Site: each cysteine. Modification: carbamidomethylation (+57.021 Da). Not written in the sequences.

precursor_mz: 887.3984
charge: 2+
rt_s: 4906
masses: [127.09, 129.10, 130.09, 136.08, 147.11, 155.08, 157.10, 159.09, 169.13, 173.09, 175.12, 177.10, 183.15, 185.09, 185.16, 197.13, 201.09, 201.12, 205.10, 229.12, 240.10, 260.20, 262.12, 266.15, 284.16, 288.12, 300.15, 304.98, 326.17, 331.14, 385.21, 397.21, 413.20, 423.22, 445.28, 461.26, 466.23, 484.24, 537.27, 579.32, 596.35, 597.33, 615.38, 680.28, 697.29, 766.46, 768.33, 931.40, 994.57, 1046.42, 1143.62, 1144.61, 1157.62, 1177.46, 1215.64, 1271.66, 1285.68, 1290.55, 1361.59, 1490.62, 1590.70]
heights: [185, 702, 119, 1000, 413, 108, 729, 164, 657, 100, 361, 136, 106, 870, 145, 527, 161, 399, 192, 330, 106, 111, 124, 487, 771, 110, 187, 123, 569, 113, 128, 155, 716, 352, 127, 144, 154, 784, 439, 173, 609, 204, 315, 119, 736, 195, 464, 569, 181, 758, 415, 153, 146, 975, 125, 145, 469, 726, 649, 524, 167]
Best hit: SPVEALMDYACNFEK
Estimated probability: 99%
PTMs: only the fixed ones
Explained intensity: 77%
Bond coverage: 12 of 14
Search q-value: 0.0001
Order not shown by the fragments: S1-P2, F13-E14
Peak assignments:
- y(1)-H2O, 129.10
- y(1)-NH3, 130.09
- immonium Y, 136.08
- y(1), 147.11
- a(2), 157.10
- int. PV-CO, 169.13
- int. EA-CO, 173.09
- b(2), 185.09
- int. PV, 197.13
- int. EA, 201.09
- int. VE-CO, 201.12
- int. VE, 229.12
- int. NF, 262.12
- b(3)-H2O, 266.15
- b(3), 284.16
- int. VEA, 300.15
- int. PVE, 326.17
- a(4), 385.21
- int. PVEA, 397.21
- b(4), 413.20
- y(3), 423.22
- b(5)-H2O, 466.23
- b(5), 484.24
- y(4), 537.27
- b(6)-H2O, 579.32
- b(6), 597.33
- y(5)-NH3, 680.28
- y(5), 697.29
- y(6), 768.33
- y(7), 931.40
- y(8), 1046.42
- y(9), 1177.46
- y(10), 1290.55
- y(11), 1361.59
- y(12), 1490.62

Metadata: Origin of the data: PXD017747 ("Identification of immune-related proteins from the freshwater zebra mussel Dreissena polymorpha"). The biological material was derived from Dreissena polymorpha. The proteins were cleaved with trypsin. Mass spectrometer used: Q Exactive HF.